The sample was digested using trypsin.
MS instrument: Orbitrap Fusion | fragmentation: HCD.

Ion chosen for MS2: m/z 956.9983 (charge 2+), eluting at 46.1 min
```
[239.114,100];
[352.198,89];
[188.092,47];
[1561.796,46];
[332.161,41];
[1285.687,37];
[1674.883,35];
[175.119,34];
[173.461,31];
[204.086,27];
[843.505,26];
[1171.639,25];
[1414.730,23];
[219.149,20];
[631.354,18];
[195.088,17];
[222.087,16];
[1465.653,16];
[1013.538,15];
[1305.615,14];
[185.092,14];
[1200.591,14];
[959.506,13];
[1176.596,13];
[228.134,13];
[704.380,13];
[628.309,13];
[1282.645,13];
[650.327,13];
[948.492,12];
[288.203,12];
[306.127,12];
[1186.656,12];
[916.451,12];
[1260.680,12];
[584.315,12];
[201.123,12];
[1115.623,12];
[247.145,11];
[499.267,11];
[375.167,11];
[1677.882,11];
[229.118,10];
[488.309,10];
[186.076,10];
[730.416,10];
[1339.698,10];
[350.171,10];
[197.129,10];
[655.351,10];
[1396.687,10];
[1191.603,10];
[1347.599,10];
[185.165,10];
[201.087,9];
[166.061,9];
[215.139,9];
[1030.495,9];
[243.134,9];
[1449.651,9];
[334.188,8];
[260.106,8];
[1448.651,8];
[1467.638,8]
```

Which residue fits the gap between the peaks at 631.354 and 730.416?
Gap: 99.062 | Match: valine (V) | Residue mass: 99.068

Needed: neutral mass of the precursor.
1911.982 Da. Working: subtract the proton mass 1.00728 from the m/z, then multiply by 2.

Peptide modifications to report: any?
No, there is none to report.

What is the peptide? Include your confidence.
THLFENGGVDLVAGQTVR
Reliability: secure, 99%

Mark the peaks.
{"239.11": "b2+", "352.20": "b3+", "1561.80": "y15+", "1285.69": "y13+", "1674.88": "y16+", "175.12": "y1+", "843.51": "y8+", "1171.64": "y12+", "1414.73": "y14+", "631.35": "y6+", "228.13": "VAG internal", "628.31": "b5+", "1282.65": "b12+", "948.49": "parent-NH3++", "201.12": "TV internal", "499.27": "b4+", "229.12": "DL internal", "730.42": "y7+", "334.19": "b3-H2O+"}